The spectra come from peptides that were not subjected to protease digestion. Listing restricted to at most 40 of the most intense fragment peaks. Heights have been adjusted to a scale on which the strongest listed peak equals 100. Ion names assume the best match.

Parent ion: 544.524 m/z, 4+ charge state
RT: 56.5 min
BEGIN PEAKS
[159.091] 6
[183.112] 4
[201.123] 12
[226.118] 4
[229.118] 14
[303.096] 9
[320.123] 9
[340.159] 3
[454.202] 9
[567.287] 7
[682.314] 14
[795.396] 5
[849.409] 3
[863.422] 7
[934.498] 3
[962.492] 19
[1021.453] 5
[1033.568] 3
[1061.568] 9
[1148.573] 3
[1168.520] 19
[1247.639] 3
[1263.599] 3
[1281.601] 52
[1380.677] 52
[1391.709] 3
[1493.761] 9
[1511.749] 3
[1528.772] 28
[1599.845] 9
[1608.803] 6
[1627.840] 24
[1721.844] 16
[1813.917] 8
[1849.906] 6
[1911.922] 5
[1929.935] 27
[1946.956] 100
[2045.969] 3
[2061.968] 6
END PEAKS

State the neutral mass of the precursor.
From (m/z − 1.00728) × 4 we get 2174.067 Da.

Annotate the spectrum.
159.091 (imm W), 201.123 (a2), 226.118 (int PQ), 229.118 (b2), 320.123 (y2), 340.159 (int PQN), 454.202 (int PQNN), 567.287 (int PQNNL), 682.314 (b6), 795.396 (b7), 1021.453 (y8), 1168.520 (y9), 1263.599 (y10-H2O), 1281.601 (y10), 1380.677 (y11), 1493.761 (y12), 1721.844 (y14), 1849.906 (y15), 1929.935 (y16-NH3), 1946.956 (y16), 2061.968 (y17)

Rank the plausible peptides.
LDPQNNLVIFHRGDHVWD [almost certain]

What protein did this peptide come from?
Peptidyl-glycine alpha-amidating monooxygenase (PAM, P10731), residues 519 to 536.

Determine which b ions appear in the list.
b2, b6 and b7.